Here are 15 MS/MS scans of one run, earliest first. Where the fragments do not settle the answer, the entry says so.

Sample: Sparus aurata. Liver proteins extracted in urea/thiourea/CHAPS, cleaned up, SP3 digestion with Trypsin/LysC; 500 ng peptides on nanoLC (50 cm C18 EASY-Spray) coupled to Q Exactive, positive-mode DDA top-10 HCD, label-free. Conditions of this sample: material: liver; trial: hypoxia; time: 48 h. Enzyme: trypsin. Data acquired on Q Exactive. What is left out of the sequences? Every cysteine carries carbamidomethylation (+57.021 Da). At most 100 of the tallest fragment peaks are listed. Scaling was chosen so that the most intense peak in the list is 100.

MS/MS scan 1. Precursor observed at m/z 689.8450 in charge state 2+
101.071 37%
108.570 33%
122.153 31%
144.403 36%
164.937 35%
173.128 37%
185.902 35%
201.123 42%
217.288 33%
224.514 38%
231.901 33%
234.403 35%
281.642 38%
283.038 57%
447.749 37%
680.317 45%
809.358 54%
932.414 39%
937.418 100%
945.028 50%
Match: SLAGIQETSSTER (confidence 90%)
Ion assignments: 680.317 y6, 809.358 y7 +E, 937.418 y8 +Q, 201.123 b2 +SL, 173.128 a2, 101.071 Imm-Q

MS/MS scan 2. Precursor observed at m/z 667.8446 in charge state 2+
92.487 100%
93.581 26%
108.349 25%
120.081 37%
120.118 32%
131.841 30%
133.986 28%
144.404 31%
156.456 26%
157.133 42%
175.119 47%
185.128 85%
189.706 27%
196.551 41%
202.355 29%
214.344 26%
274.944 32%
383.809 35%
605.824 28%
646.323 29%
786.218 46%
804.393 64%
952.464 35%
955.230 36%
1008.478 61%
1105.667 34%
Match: ALAAGFGTNANATR (confidence 90%)
Ion assignments: 175.119 y1 +R, 646.323 y6, 804.393 y8 +GT, 1008.478 y10 +GF, 185.128 b2 +AL, 157.133 a2, 120.081 Imm-F

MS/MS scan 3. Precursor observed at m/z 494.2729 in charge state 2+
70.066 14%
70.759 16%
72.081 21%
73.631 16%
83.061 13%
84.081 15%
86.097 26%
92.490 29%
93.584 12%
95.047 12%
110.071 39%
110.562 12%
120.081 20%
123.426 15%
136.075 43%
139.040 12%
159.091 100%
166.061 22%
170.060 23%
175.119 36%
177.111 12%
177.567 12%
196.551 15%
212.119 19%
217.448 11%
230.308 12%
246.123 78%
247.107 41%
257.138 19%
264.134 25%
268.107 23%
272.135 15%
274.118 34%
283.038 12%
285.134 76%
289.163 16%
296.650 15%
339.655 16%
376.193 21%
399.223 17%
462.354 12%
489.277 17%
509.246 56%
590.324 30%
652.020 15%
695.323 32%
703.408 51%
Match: FHLTIGGSR (confidence 99%)
Ion assignments: 175.119 y1 +R, 376.193 y4 +GGS, 489.277 y5 +I, 590.324 y6 +T, 703.408 y7 +L, 285.134 b2 +FH, 257.138 a2, 86.097 Imm-L/I, 110.071 Imm-H, 120.081 Imm-F

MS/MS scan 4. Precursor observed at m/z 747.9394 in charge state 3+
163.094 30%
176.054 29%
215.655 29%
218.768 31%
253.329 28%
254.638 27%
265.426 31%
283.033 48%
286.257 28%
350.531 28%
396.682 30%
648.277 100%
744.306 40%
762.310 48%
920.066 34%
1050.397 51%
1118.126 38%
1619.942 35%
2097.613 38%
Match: CGYGTDSGFSCQCNPSCER (confidence 60%)
Ion assignments: 648.277 y5, 762.310 y6 +N, 1050.397 y8 +QC, 744.306 y6-18

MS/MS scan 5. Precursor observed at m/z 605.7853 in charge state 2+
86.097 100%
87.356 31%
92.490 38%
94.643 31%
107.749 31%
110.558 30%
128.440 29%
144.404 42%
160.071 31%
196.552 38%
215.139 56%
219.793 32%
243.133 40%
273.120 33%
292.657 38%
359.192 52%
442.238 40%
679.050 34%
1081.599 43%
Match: LEDYAPYPDK (confidence 60%)
Ion assignments: 359.192 y3 +PDK, 243.133 b2 +LE, 215.139 a2, 86.097 Imm-L/I

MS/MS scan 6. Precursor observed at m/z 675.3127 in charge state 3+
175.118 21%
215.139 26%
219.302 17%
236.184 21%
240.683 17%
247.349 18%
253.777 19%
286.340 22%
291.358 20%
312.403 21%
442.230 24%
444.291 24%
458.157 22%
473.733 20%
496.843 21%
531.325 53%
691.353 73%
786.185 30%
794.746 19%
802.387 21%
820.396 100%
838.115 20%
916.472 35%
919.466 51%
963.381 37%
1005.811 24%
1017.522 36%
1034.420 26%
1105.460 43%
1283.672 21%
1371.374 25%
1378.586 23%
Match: TSNDRMEEAAVECSGIVR (confidence 90%)
Ion assignments: 175.118 y1 +R, 444.291 y4 +GIV, 531.325 y5 +S, 691.353 y6 +C, 820.396 y7 +E, 919.466 y8 +V, 963.381 b8, 1034.420 b9 +A, 1105.460 b10 +A, 802.387 y7-18

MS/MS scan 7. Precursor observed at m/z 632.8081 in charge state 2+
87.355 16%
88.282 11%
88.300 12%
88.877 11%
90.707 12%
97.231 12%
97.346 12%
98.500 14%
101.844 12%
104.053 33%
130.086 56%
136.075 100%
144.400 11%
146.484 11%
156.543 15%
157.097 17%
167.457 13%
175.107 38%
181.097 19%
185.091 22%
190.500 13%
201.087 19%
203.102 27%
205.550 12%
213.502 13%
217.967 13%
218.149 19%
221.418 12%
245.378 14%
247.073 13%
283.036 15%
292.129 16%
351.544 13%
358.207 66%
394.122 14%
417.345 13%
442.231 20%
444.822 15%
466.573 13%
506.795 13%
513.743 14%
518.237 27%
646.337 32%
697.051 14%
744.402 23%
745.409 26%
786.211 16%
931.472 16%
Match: TTMDAVAEEVAK (confidence 90%)
Ion assignments: 218.149 y2 +AK, 646.337 y6, 745.409 y7 +V, 931.472 y9 +DA, 203.102 b2 +TT, 130.086 y1-17, 185.091 b2-18, 175.107 a2, 104.053 Imm-M
Probably mixed in: DDYQLICPNK, charge 2, m/z 633.30; its peaks: 358.207 y3, 394.122 b3, 518.237 y4, 744.402 y6

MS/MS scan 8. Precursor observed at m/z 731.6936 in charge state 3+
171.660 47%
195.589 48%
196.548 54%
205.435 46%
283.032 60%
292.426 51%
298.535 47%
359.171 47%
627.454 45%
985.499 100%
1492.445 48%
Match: SPSSTSGLSSGFLPSPSPSQSAK (confidence 60%)
Ion assignments: 985.499 y10

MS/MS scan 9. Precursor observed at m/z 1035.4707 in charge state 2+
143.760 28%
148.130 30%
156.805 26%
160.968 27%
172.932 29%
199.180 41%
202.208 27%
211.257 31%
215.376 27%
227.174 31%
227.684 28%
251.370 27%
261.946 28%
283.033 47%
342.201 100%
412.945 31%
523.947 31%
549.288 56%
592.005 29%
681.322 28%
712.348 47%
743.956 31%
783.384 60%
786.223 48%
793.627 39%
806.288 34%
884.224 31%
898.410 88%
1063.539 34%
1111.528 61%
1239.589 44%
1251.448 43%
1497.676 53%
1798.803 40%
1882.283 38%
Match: LLDACEEQNVDAYTDSVK (confidence 99%)
Ion assignments: 549.288 y5, 712.348 y6 +Y, 783.384 y7 +A, 898.410 y8 +D, 1111.528 y10 +NV, 1239.589 y11 +Q, 1497.676 y13 +EE, 227.174 b2 +LL, 342.201 b3 +D, 199.180 a2

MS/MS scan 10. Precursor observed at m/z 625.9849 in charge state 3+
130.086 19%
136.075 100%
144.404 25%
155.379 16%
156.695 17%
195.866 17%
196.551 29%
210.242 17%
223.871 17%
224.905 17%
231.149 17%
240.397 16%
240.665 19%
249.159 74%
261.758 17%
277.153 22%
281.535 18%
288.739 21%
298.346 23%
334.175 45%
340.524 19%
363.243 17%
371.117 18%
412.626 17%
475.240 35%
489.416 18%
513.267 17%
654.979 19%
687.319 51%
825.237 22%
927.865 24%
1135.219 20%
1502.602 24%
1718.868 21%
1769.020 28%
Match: YLGLPSEGPFKPDHYR (confidence 90%)
Ion assignments: 475.240 y3 +HYR, 687.319 y5 +PD, 277.153 b2 +YL, 334.175 b3 +G, 249.159 a2, 136.075 Imm-Y

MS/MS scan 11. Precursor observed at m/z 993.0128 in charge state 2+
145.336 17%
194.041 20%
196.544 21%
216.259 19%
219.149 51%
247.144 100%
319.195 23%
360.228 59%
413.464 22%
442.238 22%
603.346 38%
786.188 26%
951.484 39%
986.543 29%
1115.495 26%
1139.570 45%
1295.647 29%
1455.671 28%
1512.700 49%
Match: VFLIGCGVSTGYGAAVNTAK (confidence 90%)
Ion assignments: 319.195 y3 +TAK, 603.346 y6 +AVN, 951.484 y10, 1139.570 y12 +ST, 1295.647 y14 +GV, 1455.671 y15 +C, 1512.700 y16 +G, 247.144 b2 +VF, 360.228 b3 +L, 219.149 a2

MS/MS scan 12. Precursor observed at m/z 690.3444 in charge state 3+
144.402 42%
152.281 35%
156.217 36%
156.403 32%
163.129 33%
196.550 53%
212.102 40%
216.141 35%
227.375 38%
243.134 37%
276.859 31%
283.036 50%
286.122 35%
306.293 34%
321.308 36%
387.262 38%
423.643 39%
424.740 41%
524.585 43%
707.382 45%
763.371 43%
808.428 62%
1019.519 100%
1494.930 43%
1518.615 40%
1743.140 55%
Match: ELLTEAETYPNTTLNFGR (confidence 60%)
Ion assignments: 707.382 y6, 808.428 y7 +T, 1019.519 y9 +PN, 243.134 b2 +EL

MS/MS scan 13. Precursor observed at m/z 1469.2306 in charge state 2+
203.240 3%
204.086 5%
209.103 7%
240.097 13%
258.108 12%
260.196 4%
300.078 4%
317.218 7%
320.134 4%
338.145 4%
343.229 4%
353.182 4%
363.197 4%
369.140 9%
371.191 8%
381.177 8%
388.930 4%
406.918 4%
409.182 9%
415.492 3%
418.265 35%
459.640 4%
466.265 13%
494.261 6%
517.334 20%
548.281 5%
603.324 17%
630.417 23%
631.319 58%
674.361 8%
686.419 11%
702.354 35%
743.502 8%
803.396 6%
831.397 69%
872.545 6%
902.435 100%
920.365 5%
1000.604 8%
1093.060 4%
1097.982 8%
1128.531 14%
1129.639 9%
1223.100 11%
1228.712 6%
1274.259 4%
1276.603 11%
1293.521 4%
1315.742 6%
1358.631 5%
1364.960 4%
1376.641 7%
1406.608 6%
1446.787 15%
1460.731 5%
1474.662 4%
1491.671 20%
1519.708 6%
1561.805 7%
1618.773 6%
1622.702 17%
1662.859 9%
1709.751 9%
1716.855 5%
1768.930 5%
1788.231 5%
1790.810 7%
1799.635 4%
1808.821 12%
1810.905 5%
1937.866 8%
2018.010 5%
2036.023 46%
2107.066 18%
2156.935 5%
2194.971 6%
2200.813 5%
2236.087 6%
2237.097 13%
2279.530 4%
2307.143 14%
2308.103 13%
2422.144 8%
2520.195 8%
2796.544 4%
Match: [-17.0265]-QTAPIHAEAPEFTDMSVEQEILVTGIK (confidence 99%)
Ion assignments: 260.196 y2 +IK, 317.218 y3 +G, 418.265 y4 +T, 517.334 y5 +V, 630.417 y6 +L, 743.502 y7 +I, 872.545 y8 +E, 1000.604 y9 +Q, 1129.639 y10 +E, 1228.712 y11 +V, 1315.742 y12 +S, 1446.787 y13 +M, 1561.805 y14 +D, 1662.859 y15 +T, 2036.023 y18 +PEF, 2107.066 y19 +A, 2236.087 y20 +E, 2307.143 y21 +A, 381.177 b4, 494.261 b5 +I, 631.319 b6 +H, 702.354 b7 +A, 831.397 b8 +E, 902.435 b9 +A, 1128.531 b11 +PE, 1376.641 b13 +FT, 1491.671 b14 +D, 1622.702 b15 +M, 1709.751 b16 +S, 1808.821 b17 +V, 1937.866 b18 +E, 2194.971 b20 +QE, 1097.982 b20^2, 2520.195 b23 +ILV, 2018.010 y18-18, 1358.631 b13-18, 1790.810 b17-18, 353.182 a4, 466.265 a5, 603.324 a6, 674.361 a7, 209.103 HA internal, 240.097 EQ-18 internal, 258.108 EQ internal, 320.134 HAE-18 internal, 338.145 HAE internal, 371.191 QEI internal, 409.182 HAEA internal, 548.281 PIHAE internal, 2237.097 y20 M+1

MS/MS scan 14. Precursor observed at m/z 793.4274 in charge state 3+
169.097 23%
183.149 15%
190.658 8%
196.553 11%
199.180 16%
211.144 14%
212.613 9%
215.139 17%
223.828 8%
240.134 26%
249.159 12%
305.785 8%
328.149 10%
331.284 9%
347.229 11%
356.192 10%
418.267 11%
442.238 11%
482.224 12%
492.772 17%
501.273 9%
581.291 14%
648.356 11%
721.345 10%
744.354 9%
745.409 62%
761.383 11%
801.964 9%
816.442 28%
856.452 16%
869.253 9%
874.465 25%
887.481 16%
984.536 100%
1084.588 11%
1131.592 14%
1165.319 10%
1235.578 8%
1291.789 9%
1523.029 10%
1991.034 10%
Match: ELYLQNLPLYFPAAPTEATVK (confidence 99%)
Ion assignments: 347.229 y3 +TVK, 418.267 y4 +A, 648.356 y6 +TE, 745.409 y7 +P, 816.442 y8 +A, 887.481 y9 +A, 984.536 y10 +P, 492.772 y10^2, 1131.592 y11 +F, 761.383 b6, 874.465 b7 +L, 501.273 b4-18, 744.354 b6-17, 856.452 b7-18, 215.139 a2, 169.097 PA internal, 183.149 LP-28 internal, 211.144 LP internal, 240.134 PAA internal, 328.149 PTE internal, 356.192 LQN internal

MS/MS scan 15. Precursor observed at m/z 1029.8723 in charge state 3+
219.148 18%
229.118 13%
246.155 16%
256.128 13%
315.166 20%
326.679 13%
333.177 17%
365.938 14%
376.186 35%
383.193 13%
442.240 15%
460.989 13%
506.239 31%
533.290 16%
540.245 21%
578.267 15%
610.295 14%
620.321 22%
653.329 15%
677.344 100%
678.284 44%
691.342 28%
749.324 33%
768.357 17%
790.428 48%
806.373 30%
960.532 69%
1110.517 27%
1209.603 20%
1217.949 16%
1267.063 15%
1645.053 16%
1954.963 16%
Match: VFEMALDPDPVMIGVALDTLGLLGSTVEGK (confidence 90%)
Ion assignments: 333.177 y3 +EGK, 533.290 y5 +TV, 620.321 y6 +S, 677.344 y7 +G, 790.428 y8 +L, 960.532 y10 +GL, 376.186 b3 +VFE, 578.267 b5 +MA, 691.342 b6 +L, 806.373 b7 +D, 315.166 y3-18, 219.148 a2, 229.118 LD internal, 540.245 PDPVM internal, 653.329 PDPVMI internal